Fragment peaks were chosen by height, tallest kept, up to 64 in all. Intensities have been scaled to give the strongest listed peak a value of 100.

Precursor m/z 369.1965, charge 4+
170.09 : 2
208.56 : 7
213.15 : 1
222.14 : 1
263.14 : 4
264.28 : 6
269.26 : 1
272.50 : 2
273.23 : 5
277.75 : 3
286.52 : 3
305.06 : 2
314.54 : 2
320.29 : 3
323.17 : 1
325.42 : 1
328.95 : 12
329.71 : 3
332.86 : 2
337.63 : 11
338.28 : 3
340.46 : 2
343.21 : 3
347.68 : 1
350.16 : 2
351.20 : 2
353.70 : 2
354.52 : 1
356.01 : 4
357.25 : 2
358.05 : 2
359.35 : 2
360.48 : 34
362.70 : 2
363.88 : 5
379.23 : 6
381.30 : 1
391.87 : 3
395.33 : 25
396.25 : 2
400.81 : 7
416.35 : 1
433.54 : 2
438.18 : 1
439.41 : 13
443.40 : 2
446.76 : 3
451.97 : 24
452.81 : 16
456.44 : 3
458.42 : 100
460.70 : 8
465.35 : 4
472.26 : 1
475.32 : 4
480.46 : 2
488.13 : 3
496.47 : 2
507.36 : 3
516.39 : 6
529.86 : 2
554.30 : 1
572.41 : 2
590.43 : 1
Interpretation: TGRQEIDEELRK (almost certain)
Calculated monoisotopic mass: 1472.7583 Da
Observed mass: 1472.757 Da
What each peak is: 337.63 y5^2+, 395.33 y6^2+, 451.97 y7^2+, 439.41 y10^3+, 458.42 y11^3+, 572.41 b5

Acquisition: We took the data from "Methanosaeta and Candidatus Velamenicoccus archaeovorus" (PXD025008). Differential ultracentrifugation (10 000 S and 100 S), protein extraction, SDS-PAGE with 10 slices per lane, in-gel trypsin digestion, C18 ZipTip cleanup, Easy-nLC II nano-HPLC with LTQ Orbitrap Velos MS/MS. Sample conditions: run type: fraction series; organism: Methanosaeta and Candidatus Velamenicoccus archaeovorus (enrichment culture); material: cells; medium: methanogenic medium with limonene as carbon source; fraction: gel slice 10. Enzyme used for proteolysis: trypsin. Recorded with CID fragmentation (instrument: LTQ Orbitrap Velos). Low-resolution MS/MS; allow 0.5 m/z on fragment masses.